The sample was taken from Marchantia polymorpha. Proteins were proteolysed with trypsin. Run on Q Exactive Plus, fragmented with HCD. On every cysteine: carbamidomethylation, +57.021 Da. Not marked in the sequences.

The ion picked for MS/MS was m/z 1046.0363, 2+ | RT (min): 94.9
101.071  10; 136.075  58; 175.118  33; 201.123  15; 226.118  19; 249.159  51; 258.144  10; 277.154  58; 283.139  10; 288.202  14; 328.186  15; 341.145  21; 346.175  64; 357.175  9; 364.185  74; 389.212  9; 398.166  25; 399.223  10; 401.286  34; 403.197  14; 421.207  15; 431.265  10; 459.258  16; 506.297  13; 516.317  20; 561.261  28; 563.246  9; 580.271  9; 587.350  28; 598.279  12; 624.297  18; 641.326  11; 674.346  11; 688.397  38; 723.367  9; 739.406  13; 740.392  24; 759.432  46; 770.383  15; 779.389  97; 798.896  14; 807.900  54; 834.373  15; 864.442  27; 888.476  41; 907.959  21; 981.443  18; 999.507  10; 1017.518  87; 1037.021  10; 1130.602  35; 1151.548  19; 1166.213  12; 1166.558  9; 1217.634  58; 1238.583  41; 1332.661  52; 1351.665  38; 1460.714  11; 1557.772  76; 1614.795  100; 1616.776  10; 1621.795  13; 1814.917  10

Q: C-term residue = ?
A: Arginine, i.e. R.

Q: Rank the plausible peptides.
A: {"YLSLGPQDSIEEATADLLR": "firm"}

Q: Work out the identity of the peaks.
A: 1614.795 [y15], 779.389 [y14²⁺], 1017.518 [y9], 1557.772 [y14], 364.185 [b3], 346.175 [b3-H2O], 277.154 [b2], 1217.634 [y11], 136.075 [imm. Y], 807.900 [y15²⁺], 1332.661 [y12], 249.159 [a2], 759.432 [y7], 888.476 [y8], 688.397 [y6], 1130.602 [y10], 401.286 [y3], 175.118 [y1], 587.350 [y5], 864.442 [y16²⁺], 398.166 [int GPQD], 907.959 [y17²⁺], 341.145 [int PQD], 516.317 [y4], 226.118 [int PQ], 459.258 [b4-H2O], 201.123 [int LS], 770.383 [y14-H2O²⁺], 798.896 [y15-H2O²⁺], 288.202 [y2], 1460.714 [y13], 1037.021 [p-H2O²⁺], 101.071 [imm. Q], 283.139 [int GPQ], 1814.917 [y17], 258.144 [int SLG], 999.507 [y9-H2O]

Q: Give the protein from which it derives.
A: C2 domain-containing protein (AXG93_1921s1210, A0A176WMR2), residues 1389 to 1407; number of other genes with the same peptide: 1.

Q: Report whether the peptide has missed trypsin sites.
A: None were missed.

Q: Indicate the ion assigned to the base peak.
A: You are looking at y15 at m/z 1614.795, which corresponds to the last 15 residues (GPQDSIEEATADLLR), charge 1+.

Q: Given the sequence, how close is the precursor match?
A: Since the calculated m/z is 1046.0339, the error works out to +2.3 ppm.